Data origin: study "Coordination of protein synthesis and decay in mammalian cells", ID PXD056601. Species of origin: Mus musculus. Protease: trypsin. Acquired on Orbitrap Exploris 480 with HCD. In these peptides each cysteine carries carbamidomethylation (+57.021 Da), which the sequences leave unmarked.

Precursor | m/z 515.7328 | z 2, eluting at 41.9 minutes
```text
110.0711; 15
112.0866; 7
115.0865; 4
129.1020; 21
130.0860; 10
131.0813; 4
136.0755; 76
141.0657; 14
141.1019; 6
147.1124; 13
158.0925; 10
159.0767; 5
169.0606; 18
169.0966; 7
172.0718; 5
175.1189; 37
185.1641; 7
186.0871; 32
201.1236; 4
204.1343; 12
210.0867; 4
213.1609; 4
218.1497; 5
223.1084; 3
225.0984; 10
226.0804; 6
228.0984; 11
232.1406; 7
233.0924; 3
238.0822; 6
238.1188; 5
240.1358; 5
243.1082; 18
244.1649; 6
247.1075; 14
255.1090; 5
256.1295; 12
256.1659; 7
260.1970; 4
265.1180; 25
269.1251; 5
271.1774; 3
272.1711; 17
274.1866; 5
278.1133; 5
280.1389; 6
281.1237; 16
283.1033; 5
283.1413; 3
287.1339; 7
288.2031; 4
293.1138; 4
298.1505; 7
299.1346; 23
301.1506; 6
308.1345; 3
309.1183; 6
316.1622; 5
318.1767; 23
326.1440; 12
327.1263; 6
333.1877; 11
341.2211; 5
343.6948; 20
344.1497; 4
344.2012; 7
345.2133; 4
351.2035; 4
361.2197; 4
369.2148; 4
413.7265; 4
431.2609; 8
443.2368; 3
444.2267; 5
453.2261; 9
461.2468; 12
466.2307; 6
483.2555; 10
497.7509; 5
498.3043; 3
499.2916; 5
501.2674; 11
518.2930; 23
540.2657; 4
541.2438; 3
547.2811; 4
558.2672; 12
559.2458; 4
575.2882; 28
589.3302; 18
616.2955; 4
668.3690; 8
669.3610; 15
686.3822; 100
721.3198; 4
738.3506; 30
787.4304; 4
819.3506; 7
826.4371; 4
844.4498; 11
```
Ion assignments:
175.1189 → y1+ +R
232.1406 → y2+ +G
333.1877 → y3+ +T
461.2468 → y4+ +Q
575.2882 → y5+ +N
738.3506 → y6+ +Y
293.1138 → b2+ +EY
158.0925 → y1-NH3+
316.1622 → y3-NH3+
443.2368 → y4-H2O+
558.2672 → y5-NH3+
721.3198 → y6-NH3+
265.1180 → a2+
269.1251 → internal-QTG-H2O
287.1339 → internal-QTG
112.0866 → imm. R-NH3
136.0755 → imm. Y
Peptide matches: {"EYYNQTGR": "99%"}
Chemical formula: C44H63N13O16; Theoretical neutral mass: 1029.4516 Da; Mass error: -0.5 ppm; Bond coverage: 6 of 7; Taxon: Mus musculus; Precursor neutral mass: 1029.451 Da
Looks chimeric with: ANGTPASLNGK/2 at m/z 515.27, with y1+ 147.1124, b2+ 186.0871, y2+ 204.1343, b3+ 243.1082, y3+ 318.1767, y4+ 431.2609, y5+ 518.2930, y6+ 589.3302, y7+ 686.3822, y8+ 787.4304, y9+ 844.4498